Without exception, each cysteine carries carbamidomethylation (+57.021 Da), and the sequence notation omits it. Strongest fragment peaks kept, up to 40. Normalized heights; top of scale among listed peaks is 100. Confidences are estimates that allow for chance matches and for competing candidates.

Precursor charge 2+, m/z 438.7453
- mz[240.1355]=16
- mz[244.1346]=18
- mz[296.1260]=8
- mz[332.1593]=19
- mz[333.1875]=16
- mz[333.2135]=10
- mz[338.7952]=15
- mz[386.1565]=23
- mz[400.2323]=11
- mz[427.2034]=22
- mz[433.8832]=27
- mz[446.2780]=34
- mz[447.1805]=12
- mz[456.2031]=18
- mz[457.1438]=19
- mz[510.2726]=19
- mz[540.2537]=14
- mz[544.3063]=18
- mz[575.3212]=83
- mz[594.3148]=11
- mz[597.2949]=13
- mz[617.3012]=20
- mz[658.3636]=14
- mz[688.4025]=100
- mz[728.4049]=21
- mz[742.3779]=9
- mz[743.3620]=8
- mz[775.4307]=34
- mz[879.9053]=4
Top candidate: TSLEIWK - 99%
PTMs: none
Molecular formula: C41H65N9O12
Calculated monoisotopic mass: 875.4753 Da
Mass error: +0.9 ppm
Matched intensity: 45%
Bonds covered: 5 of 6
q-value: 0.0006
Source protein: Small ribosomal subunit protein uS7 (rpsG, A5FMY4)
Protein positions: 59-65
Measured neutral mass: 875.476 Da
Order taken from the database: W6-K7
What each peak is: 333.1875 y2, 446.2780 y3, 575.3212 y4, 688.4025 y5, 775.4307 y6, 544.3063 b5

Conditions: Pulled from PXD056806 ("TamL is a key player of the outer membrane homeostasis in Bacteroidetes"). The sample was obtained from Flavobacterium johnsoniae. Recorded for this sample: medium: CYE medium. Protease used: trypsin. The peptides were measured on timsTOF Pro.